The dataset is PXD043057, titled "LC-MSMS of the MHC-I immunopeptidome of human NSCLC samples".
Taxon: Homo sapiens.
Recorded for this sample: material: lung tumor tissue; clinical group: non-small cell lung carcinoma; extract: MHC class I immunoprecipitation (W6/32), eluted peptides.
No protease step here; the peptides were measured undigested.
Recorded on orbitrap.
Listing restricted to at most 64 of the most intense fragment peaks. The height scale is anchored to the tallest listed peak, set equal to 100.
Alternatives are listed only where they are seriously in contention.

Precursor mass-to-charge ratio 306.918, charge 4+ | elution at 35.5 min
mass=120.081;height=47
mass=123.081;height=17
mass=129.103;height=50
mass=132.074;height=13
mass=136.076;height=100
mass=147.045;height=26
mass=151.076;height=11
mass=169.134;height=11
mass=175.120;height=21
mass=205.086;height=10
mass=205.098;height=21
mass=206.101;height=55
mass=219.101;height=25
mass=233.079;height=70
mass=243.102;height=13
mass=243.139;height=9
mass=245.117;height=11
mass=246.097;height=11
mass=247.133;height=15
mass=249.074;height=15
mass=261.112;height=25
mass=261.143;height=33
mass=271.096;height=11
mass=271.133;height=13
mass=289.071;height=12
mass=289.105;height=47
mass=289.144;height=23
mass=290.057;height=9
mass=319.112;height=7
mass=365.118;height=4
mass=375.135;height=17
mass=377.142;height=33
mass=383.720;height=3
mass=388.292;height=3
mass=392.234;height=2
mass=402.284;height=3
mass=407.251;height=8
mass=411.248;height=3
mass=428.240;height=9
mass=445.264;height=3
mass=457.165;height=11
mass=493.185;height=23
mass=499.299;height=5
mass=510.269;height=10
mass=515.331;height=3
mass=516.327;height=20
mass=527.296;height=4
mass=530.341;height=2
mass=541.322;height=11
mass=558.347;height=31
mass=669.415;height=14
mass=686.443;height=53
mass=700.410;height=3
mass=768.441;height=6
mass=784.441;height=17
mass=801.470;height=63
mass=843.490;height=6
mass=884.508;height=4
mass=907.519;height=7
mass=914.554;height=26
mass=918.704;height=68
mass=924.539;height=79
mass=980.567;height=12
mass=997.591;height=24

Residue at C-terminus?
Arginine, i.e. R.

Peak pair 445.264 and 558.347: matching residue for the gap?
Peak-to-peak difference 113.083; matches leucine or isoleucine (L/I), residue mass 113.084.

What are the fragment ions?
136.076 is Y immonium; 175.120 is y1; 392.234 is y6-H2O^2; 428.240 is y3-NH3; 445.264 is y3; 541.322 is y4-NH3; 558.347 is y4; 669.415 is y5-NH3; 686.443 is y5; 784.441 is y6-NH3; 801.470 is y6; 914.554 is y7; 997.591 is y8-CH4SO

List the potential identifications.
YM[Oxidation]LDKINRR
Confidence: 0.99